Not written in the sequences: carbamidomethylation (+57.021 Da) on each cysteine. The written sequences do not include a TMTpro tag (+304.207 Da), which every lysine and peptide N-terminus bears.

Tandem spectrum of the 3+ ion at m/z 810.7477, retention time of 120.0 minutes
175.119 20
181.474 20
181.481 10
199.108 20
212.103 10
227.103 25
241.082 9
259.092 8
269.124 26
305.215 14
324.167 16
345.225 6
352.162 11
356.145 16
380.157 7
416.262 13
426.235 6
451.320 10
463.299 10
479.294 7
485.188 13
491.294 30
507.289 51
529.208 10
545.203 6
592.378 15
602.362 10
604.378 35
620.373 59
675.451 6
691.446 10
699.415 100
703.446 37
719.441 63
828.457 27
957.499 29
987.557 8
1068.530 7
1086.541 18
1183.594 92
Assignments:
mz,ion
175.119,y1
345.225,y3
416.262,y4
602.362,y6
699.415,y7
828.457,y8
957.499,y9
1086.541,y10
1183.594,y11
491.294,b1
604.378,b2
703.446,b3
1068.530,y10-18
463.299,a1
675.451,a3
199.108,internal EP-28
212.103,internal PGG
227.103,internal EP
241.082,internal EE-18
259.092,internal EE
269.124,internal PGGG
356.145,internal EPE
426.235,internal PSVAA
485.188,internal EPEE
545.203,internal PGGGM(ox)E
305.215,intact tag
Peptide call: WIVPGGGM(ox)EPEEEPSVAAVR
Probability correct: 75%
Also possible: W(ox)IVPGGGMEPEEEPSVAAVR 15%; WIVP(ox)GGGMEPEEEPSVAAVR 5%
Localization is not certain.
Observed mass: 2429.221 Da

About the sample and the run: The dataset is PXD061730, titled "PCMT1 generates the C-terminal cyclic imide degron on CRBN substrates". The study covers Homo sapiens and Mus musculus. Conditions of this sample: run type: fraction series; material: hippocampus; tmt channels: wild type and Crbn knockout mice (4 each); fraction: 4. Enzymatic digestion was performed using trypsin. Data were collected with HCD fragmentation on Orbitrap Eclipse.